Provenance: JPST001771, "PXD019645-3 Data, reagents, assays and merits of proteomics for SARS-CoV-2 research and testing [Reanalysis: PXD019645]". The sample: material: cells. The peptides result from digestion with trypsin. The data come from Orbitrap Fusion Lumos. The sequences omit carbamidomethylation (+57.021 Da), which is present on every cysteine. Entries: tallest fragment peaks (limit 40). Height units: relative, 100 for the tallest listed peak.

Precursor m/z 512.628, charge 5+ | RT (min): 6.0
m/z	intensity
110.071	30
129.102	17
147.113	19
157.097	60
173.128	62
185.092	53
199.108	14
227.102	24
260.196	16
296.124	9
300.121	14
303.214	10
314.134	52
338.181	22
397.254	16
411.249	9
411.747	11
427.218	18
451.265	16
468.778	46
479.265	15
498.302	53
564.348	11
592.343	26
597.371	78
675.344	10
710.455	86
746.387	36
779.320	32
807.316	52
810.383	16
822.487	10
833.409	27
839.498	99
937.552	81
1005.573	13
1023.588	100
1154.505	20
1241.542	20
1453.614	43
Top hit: SISDGHSWHVPDSPSCPEHHYK [low]
Peaks accounted for:
147.113,y1 +K
810.383,y6
1154.505,y9 +PSC
1241.542,y10 +S
1453.614,y12 +PD
129.102,y1-H2O
173.128,a2
110.071,imm(H)